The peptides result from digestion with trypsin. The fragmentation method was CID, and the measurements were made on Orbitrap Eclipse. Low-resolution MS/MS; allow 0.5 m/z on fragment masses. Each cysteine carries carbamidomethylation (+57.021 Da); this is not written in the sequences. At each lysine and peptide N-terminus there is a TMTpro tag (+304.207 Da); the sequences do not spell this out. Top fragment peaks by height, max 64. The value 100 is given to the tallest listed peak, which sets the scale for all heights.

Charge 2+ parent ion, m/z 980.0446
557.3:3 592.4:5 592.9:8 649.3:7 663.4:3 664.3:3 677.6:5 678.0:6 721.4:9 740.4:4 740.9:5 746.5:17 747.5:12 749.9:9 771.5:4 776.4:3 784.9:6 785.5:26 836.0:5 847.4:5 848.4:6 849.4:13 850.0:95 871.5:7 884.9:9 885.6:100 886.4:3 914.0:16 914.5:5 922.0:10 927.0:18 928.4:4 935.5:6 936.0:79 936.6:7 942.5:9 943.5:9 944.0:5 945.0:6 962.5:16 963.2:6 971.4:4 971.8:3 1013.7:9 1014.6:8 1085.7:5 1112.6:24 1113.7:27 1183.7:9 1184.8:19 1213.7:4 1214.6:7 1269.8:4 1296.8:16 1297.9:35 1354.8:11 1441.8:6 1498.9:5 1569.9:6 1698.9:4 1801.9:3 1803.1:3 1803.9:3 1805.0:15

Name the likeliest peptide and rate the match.
RVGEPVAVALGSGAEATA (99%)

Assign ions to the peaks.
{"b(17)++": 936.0, "b(8)": 1112.6, "b(4)": 746.5, "b(10)": 1296.8, "b(15)++": 849.4, "b(12)++": 721.4, "b(7)": 1013.7, "b(9)": 1183.7, "b(6)": 942.5, "b(16)++": 884.9, "b(7) isotope": 1014.6, "y(17)": 1498.9, "y(10)": 847.4, "a(6)": 914.5, "y(11)-H2O": 928.4, "y(14)": 1213.7, "y(9)": 776.4, "y(8)": 663.4}

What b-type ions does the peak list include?
b4, b6, b7, b8, b9, b10, b12, b15, b16 and b17.

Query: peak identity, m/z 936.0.
m/z 936.0 = b(17)++; the first 17 residues (RVGEPVAVALGSGAEAT), charge 2+.